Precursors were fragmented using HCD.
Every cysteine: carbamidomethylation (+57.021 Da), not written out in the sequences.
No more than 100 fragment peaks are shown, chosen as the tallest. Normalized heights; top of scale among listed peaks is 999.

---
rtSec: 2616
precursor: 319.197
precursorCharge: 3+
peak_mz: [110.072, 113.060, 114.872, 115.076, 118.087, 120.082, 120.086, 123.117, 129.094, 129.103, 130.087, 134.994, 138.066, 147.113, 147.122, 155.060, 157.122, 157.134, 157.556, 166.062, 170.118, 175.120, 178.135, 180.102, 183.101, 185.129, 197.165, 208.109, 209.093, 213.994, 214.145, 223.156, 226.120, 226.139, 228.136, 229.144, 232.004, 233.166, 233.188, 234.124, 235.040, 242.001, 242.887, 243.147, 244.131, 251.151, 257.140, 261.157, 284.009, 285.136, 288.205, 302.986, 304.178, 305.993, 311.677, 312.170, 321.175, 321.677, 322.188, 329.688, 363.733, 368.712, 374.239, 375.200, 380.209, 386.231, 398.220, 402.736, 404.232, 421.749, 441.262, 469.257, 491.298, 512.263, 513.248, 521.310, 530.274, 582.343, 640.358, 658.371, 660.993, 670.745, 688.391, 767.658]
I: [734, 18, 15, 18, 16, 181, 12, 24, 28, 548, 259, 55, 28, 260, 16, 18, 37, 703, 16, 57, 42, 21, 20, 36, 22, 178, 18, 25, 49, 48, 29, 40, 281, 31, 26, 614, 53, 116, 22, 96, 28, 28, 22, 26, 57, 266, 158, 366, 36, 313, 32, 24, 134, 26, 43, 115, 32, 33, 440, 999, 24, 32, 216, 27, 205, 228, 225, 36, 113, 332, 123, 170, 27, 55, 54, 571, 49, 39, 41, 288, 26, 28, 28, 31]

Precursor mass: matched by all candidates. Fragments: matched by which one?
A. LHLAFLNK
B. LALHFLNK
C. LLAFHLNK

The answer is B, LALHFLNK. Per candidate, the matched b and y ions number 7 for A, 10 for B and 7 for C.

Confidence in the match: high
Peak labels:
- 110.072: imm. H
- 120.082: imm. F
- 129.103: y1-H2O
- 130.087: y1-NH3
- 147.113: y1
- 157.134: a2
- 185.129: b2
- 223.156: int(LH-CO)
- 228.136: int(LN)
- 243.147: y2-H2O
- 244.131: y2-NH3
- 251.151: int(LH)
- 257.140: int(HF-CO)
- 261.157: y2
- 285.136: int(HF)
- 321.175: y5-NH3^2
- 322.188: int(ALH)
- 329.688: y5^2
- 374.239: y3
- 386.231: y6^2
- 398.220: int(LHF)
- 421.749: y7^2
- 469.257: int(ALHF)
- 512.263: int(HFLN)
- 521.310: y4
- 582.343: b5
- 658.371: y5